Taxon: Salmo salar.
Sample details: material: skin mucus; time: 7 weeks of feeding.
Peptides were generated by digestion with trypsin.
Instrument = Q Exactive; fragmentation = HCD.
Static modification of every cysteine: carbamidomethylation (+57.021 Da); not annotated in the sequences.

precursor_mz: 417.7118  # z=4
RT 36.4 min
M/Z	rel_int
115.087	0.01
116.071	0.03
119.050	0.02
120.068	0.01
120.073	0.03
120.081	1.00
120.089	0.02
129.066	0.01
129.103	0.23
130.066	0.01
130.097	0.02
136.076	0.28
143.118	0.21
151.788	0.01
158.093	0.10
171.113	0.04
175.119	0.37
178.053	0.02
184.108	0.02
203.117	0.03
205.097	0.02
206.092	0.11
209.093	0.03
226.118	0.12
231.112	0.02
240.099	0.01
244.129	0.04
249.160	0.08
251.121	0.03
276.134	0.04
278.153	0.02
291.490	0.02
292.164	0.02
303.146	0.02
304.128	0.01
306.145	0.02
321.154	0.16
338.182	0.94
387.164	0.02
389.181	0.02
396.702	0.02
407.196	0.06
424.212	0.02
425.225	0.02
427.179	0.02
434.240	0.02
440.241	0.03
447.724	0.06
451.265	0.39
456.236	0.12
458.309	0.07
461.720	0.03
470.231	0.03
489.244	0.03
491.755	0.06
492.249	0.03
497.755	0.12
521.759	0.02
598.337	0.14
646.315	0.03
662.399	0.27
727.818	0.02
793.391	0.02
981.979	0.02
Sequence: DKYKEQFMFLYR, confident, 99%
Share of listed intensity explained: 65%
Cleavages seen: 8 of 11
Precursor neutral mass: 1666.818 Da
Peaks accounted for:
120.081: imm F
338.182: y(2)+
451.265: y(3)+
175.119: y(1)+
136.076: imm Y
321.154: y(2)-NH3+
598.337: y(4)+
226.118: b(2)-H2O+
158.093: y(1)-NH3+
407.196: b(3)+
244.129: b(2)+
276.134: int QF
461.720: b(7)-NH3++
646.315: b(5)-H2O+
470.231: b(7)++
292.164: int KY
434.240: y(3)-NH3+
396.702: b(6)++
389.181: b(3)-H2O+